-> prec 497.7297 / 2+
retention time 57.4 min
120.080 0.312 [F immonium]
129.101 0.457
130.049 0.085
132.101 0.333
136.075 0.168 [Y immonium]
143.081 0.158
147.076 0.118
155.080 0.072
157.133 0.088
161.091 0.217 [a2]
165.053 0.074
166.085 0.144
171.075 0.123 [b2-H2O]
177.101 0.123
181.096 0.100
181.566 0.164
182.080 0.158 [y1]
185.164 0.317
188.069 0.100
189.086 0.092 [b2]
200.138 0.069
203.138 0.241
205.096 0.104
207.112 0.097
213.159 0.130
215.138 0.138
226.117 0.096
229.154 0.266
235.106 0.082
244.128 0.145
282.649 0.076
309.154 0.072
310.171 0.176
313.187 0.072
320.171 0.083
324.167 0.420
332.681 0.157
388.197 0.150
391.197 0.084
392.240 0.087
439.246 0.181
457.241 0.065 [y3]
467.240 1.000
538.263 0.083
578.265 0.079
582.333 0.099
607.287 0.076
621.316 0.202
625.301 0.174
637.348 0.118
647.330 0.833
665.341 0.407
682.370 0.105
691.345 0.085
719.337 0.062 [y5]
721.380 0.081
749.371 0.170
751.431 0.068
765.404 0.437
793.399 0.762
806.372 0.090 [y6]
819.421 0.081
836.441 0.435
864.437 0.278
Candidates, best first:
  STSFDKFY 0.70

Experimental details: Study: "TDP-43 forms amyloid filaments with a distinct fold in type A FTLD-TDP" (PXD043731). Source organism: Homo sapiens. Peptides were generated by digestion with chymotrypsin. How were the spectra acquired? On Orbitrap Eclipse, using HCD.